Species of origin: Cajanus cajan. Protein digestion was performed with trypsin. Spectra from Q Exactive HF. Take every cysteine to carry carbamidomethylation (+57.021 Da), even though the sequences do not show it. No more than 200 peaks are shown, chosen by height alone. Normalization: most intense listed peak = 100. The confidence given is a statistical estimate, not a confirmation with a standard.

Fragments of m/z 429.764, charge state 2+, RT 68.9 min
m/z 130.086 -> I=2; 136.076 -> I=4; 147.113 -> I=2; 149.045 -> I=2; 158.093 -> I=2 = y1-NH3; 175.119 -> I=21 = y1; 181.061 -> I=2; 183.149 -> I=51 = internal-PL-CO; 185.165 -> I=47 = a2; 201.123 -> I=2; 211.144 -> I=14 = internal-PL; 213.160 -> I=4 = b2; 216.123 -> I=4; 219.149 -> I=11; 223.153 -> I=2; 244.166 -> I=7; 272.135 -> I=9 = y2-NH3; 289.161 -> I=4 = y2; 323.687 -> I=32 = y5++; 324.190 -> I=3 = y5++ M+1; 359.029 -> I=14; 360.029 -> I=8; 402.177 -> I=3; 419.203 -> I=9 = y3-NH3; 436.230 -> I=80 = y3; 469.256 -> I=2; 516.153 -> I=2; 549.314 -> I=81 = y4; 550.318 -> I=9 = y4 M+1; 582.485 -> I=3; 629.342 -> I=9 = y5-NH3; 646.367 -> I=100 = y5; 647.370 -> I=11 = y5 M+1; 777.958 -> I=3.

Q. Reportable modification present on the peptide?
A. No modifications to list.

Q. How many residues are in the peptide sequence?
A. Residue count: 7.

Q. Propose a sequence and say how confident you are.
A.
1. LVPLFNR, probability 99%

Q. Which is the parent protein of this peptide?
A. Protein groES (KK1_003430, A0A151SR11), residues 5 to 11.

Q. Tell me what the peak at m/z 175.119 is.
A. The signal at m/z 175.119 is annotated y1: the last residue (R), charge 1+.

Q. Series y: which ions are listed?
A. y1, y2, y3, y4 and y5.

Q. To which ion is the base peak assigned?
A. Peak at m/z 646.367, assigned y5: the last 5 residues (PLFNR), charge 1+.